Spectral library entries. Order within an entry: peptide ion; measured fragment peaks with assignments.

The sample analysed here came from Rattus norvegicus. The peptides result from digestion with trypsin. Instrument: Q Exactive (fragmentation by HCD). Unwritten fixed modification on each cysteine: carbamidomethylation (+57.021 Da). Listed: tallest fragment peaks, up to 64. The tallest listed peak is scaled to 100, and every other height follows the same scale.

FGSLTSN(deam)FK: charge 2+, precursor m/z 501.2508
141.07 9
141.10 15
143.12 9
147.11 70 y(1)
155.08 9
155.12 19
156.08 11
157.13 20
158.09 9
159.08 11
159.09 17
159.11 7
171.08 10
171.11 12
173.13 42
175.12 56
177.10 34 a(2)
181.10 9
183.11 10
183.15 20
185.13 13
185.17 19
186.13 10
191.12 19
197.13 16
200.14 31
201.12 29
205.10 52 b(2)
211.15 14
212.14 9
212.75 14
212.77 9
225.12 13
226.12 8
228.13 15
235.11 9
240.14 9
242.15 20
260.20 10
272.17 14
274.12 15 b(3)-H2O
276.17 11 y(2)-H2O
283.11 16
292.13 16 b(3)
294.18 100 y(2)
300.81 13
347.17 8
353.18 8
359.20 9
380.19 9
387.27 10
409.21 26 y(3)
432.25 17
496.24 13 y(4)
535.27 9
559.34 11
597.29 33 y(5)
710.37 17 y(6)
759.42 25
782.43 22
797.40 21 y(7)
854.42 30 y(8)
Conf.: high, 99%

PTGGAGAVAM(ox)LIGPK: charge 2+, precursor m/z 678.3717
147.11 5 y(1)
171.11 100 a(2)
181.10 15 b(2)-H2O
199.11 57 b(2)
210.05 4
212.30 5
213.53 5
216.10 18 int(TGG)
229.73 5
238.12 25 b(3)-H2O
244.17 24 y(2)
256.13 11 b(3)
269.12 6
287.13 9 int(TGGA)
300.79 11
301.19 58 y(3)
313.15 25 b(4)
314.15 9
356.19 21 a(5)
366.18 6 b(5)-H2O
368.43 6
384.19 27 b(5)
397.19 6
414.27 14 y(4)
477.16 5
484.25 11 a(7)
494.23 8 b(7)-H2O
512.24 12 b(7)
527.35 9 y(5)
610.39 10 y(6)-CH4SO
611.31 6 b(8)
674.39 9 y(6)
681.43 19 y(7)-CH4SO
745.43 38 y(7)
780.49 19 y(8)-CH4SO
844.49 32 y(8)
908.55 45 y(10)-CH4SO
915.53 7 y(9)
972.55 42 y(10)
1036.61 8
1043.59 8 y(11)
1093.63 40 y(13)-CH4SO
1100.61 11 y(12)
1156.57 7
1157.64 53 y(13)
1158.63 24
1194.69 27 y(14)-CH4SO
1195.67 14
1204.63 7
1258.66 30
Conf.: high, 99%

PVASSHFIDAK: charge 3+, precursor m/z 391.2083
143.12 12
147.11 93 y(1)
149.02 72
158.09 7
159.08 8
159.11 93
167.03 7
169.13 81 a(2)
171.11 9
175.12 47
183.11 7
187.11 13
197.13 38 b(2)
200.14 9 y(2)-H2O
201.12 25 y(2)-NH3
209.14 33
218.15 69 y(2)
225.10 6
229.13 7
233.16 9
237.13 29
242.18 6
244.17 7
246.16 10
258.14 7 int(VAS)
260.20 51
276.15 15
285.14 9
292.17 7
294.18 14
298.19 84
300.81 6
306.16 27
310.18 7
315.17 6 y(3)-H2O
324.17 31
333.18 10 y(3)
355.17 10
357.22 7
359.24 71
372.17 6 int(SHF)
376.18 7 int(FID)
383.17 9 int(ASSH)
386.21 7
409.21 6 y(7)^2+
446.26 7 y(4)
458.31 100
488.30 14
489.31 28
502.24 9
513.25 9 int(HFID)
520.26 6
521.28 16
530.23 14
579.28 8 b(6)
593.33 15 y(5)
595.37 77
616.40 9
617.41 16
643.31 7
687.31 8
758.34 20
857.41 6
904.45 7 y(8)
Conf.: high, 99%